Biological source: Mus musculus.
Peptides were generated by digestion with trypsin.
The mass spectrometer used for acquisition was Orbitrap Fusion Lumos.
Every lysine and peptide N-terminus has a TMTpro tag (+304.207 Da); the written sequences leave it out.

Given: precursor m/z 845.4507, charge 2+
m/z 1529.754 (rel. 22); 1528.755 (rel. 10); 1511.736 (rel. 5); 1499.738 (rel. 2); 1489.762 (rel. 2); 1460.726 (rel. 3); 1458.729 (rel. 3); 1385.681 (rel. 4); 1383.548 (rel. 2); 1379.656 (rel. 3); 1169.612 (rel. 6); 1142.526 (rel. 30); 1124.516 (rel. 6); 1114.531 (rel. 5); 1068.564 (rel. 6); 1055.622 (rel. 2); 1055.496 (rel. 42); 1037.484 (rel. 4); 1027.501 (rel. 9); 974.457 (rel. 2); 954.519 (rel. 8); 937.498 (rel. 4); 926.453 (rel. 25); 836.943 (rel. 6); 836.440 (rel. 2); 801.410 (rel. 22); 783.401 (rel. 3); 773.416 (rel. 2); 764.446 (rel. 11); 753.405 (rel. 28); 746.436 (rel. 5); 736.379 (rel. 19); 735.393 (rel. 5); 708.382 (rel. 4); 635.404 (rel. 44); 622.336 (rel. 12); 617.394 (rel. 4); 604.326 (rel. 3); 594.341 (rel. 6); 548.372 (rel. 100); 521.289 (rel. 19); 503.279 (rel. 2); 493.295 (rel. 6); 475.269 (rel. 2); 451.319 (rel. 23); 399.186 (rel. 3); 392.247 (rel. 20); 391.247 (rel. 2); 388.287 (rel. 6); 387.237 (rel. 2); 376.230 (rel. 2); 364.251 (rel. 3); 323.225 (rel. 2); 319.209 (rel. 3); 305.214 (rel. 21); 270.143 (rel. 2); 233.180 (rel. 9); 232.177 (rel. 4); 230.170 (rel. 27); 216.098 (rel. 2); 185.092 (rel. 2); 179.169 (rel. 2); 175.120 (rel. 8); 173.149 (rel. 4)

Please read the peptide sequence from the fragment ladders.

The 2+ precursor ion, m/z 845.4507, has neutral mass 1688.887 Da.

y ions in order from the C-terminus, measured from water plus a proton (19.018):
y1 451.319: +432.301 = K(+304.21)
y2 548.372: +97.053 = P
y3 635.404: +87.032 = S
y4 764.446: +129.042 = E
y5 954.519: +190.073 = W(+3.99)
y6 1068.564: +114.045 = N
y7 1169.612: +101.048 = T
End of the y ladder to MH+: 520.28 = perhaps C + L/I, or D + T, or E + S, after taking off the terminal +304.21 (order unknown)

In the b series, reading runs from the N-terminus and begins at a proton (1.007):
b1 392.247: +391.240 = S with the terminal +304.21
b2 521.289: +129.042 = E
b3 622.336: +101.047 = T
b4 736.379: +114.043 = N
b5 926.453: +190.074 = W(+3.99)
b6 1055.496: +129.043 = E
b7 1142.526: +87.030 = S
The gap from the last b ion to the whole peptide (MH+, less water) is 529.36, which corresponds to perhaps K(+304.21) + P (order unknown)

The sequence assigned to this spectrum is SETNW(kyn)ESPK, and its computed mass is 1688.887 Da.

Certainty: probable, 90%
Identified fragments:
mz,ion
548.37,y2
635.40,y3
1055.50,b6
1142.53,b7
926.45,b5
451.32,y1
305.21,intact tag
392.25,b1
521.29,b2
736.38,b4
622.34,b3
764.45,y4
1027.50,a6
954.52,y5
1124.52,b7-H2O
836.94,precursor-NH3^2
1169.61,y7
493.30,a2
594.34,a3
1068.56,y6
746.44,y4-H2O
1114.53,a7
937.50,y5-NH3
617.39,y3-H2O
1037.48,b6-H2O
708.38,a4
364.25,a1
604.33,b3-H2O
503.28,b2-H2O
836.44,precursor-H2O^2
185.09,internal-SP
216.10,internal-TN